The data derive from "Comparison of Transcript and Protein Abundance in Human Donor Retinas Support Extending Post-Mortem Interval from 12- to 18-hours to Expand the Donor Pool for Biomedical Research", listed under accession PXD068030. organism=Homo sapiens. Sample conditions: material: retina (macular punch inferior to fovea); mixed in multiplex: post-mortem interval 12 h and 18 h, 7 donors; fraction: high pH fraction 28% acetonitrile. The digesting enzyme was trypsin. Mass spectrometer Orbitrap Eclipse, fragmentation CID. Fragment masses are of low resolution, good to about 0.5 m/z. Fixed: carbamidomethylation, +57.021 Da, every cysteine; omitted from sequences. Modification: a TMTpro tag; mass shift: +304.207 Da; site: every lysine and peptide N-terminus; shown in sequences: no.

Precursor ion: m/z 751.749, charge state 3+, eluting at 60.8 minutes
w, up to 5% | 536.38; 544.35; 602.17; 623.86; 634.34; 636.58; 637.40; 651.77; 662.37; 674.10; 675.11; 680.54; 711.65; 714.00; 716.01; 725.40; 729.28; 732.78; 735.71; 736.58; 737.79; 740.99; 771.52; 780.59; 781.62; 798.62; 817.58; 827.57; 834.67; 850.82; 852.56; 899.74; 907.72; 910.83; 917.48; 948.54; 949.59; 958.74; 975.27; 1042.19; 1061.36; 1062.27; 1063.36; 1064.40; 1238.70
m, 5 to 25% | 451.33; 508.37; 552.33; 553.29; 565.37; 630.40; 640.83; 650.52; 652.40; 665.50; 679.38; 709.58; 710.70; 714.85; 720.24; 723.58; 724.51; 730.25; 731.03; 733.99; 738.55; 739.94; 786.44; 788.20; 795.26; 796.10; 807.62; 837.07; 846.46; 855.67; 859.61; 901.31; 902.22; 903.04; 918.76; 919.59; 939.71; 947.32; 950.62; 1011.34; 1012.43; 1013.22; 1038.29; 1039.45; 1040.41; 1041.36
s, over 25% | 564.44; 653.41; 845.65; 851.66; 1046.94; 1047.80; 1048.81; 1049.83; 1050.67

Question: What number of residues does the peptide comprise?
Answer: 14 residues in total.

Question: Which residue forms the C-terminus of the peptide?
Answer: The residue is lysine (K).

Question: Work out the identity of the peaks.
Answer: y1 (451.33) | y2 (564.44) | y3 (679.38) | y4 (807.62) | y8 (1238.70) | y13(2+) (939.71) | b2 (536.38) | b11(2+) (788.20) | b12(2+) (845.65) | b13(2+) (902.22) | b10-H2O(2+) (714.85) | b6(2+) or a2 (508.37) | y2 isotope (565.37)

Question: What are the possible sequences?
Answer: ACPRPEGLNFQDLK
Estimated confidence: 99%
Other candidates: none

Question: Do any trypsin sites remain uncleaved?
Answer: The peptide contains none.

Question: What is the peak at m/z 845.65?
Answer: What appears at m/z 845.65 is b12(2+), namely the first 12 residues (ACPRPEGLNFQD), charge 2+.